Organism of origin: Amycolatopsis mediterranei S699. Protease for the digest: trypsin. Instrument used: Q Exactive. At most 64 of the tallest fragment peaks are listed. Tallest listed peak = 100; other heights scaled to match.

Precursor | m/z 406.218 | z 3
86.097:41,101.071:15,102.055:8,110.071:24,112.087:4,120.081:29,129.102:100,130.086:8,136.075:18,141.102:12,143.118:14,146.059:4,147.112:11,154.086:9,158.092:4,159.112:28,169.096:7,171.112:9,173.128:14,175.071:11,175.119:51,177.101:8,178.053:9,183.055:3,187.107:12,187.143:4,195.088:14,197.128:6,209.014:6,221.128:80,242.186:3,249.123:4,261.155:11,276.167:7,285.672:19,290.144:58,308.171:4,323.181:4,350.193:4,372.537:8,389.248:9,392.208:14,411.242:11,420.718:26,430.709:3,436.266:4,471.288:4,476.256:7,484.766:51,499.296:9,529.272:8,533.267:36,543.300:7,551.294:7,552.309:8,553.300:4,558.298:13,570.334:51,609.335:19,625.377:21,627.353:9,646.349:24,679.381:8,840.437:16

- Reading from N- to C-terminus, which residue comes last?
  R, arginine.

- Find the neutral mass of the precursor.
  Subtract 1.00728 from the m/z and multiply the result by 3: 1215.632 Da.

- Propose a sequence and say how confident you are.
  - TFKGHIKDDR (prob. 99%)

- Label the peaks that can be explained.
  86.10: L/I immonium
110.07: H immonium
112.09: R-NH3 immonium
120.08: F immonium
158.09: y1-NH3
175.12: y1
195.09: internal GH
221.13: a2
242.19: internal IK
249.12: b2
290.14: y2
308.17: internal GHI
323.18: internal KGH
372.54: y9³⁺
392.21: y6²⁺
420.72: y7²⁺
436.27: internal KGHI
476.26: y8-NH3²⁺
484.77: y8²⁺
533.27: y4
558.30: y9²⁺
646.35: y5
840.44: y7